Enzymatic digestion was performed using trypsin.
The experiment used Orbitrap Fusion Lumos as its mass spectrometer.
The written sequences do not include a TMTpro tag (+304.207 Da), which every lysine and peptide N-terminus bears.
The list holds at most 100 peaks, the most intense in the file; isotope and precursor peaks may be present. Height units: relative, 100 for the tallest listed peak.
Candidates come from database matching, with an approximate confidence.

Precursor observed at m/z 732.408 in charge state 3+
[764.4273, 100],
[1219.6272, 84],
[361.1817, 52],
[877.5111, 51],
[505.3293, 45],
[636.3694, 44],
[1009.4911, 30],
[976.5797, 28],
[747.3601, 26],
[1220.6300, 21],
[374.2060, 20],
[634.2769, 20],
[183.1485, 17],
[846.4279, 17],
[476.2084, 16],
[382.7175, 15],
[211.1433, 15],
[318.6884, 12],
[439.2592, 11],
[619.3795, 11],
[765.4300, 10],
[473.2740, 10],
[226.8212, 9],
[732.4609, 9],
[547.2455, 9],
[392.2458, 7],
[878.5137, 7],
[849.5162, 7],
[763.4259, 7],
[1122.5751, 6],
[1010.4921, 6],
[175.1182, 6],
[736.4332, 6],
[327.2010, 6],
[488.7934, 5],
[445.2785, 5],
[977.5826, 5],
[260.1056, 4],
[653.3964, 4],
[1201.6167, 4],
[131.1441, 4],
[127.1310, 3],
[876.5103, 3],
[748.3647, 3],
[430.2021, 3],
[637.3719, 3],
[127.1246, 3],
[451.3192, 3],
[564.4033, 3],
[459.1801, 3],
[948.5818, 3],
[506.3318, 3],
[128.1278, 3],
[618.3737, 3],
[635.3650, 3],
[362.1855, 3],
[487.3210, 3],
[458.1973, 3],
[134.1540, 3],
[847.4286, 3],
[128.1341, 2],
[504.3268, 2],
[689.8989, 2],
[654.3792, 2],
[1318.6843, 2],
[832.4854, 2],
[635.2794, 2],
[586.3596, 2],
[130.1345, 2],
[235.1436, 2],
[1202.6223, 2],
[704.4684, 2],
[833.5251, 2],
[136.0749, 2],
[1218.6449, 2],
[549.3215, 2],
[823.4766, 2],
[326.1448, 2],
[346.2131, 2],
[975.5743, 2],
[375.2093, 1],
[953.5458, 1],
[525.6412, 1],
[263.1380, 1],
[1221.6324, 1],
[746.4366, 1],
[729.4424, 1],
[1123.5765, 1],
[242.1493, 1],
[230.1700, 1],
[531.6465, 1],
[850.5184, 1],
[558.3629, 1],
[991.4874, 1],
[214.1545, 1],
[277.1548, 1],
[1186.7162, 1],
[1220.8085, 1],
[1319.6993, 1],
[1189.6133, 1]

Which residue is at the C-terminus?
Arginine (R).

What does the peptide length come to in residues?
17 residues.

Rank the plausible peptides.
SLMQLVPIYVLSAN(+0.98)GER
Estimated confidence: very high
Alternative assignments: none in contention

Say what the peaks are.
175.12 = y1 | 361.18 = y3 | 476.21 = y4 | 547.25 = y5 | 634.28 = y6 | 747.36 = y7 | 846.43 = y8 | 1009.49 = y9 | 1122.58 = y10 | 1219.63 = y11 | 1318.68 = y12 | 392.25 = b1 | 505.33 = b2 | 636.37 = b3 | 764.43 = b4 | 877.51 = b5 | 976.58 = b6 | 1186.72 = b8 | 458.20 = y4-H2O | 459.18 = y4-NH3 | 991.49 = y9-H2O | 1201.62 = y11-H2O | 487.32 = b2-H2O | 736.43 = a4 | 849.52 = a5 | 948.58 = a6 | 183.15 = internal PI-CO | 211.14 = internal PI | 214.15 = internal QL-CO | 235.14 = internal YV-CO | 242.15 = internal QL | 260.11 = internal MQ | 263.14 = internal YV | 277.15 = internal IY | 374.21 = internal PIY | 473.27 = internal VPIY | 586.36 = internal PIYVL | 136.07 = immonium Y | 127.12 = reporter | 127.13 = reporter | 128.13 = reporter | 128.13 = reporter | 130.13 = reporter | 131.14 = reporter | 134.15 = reporter | 362.19 = y3 13C | 375.21 = internal PIY 13C | 506.33 = b2 13C | 635.28 = y6 13C | 637.37 = b3 13C | 748.36 = y7 13C | 765.43 = b4 13C | 847.43 = y8 13C | 850.52 = a5 13C | 878.51 = b5 13C | 977.58 = b6 13C | 1010.49 = y9 13C | 1123.58 = y10 13C | 1202.62 = y11-H2O 13C | 1220.63 = y11 13C | 1221.63 = y11 13C2

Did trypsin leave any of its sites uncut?
It has none.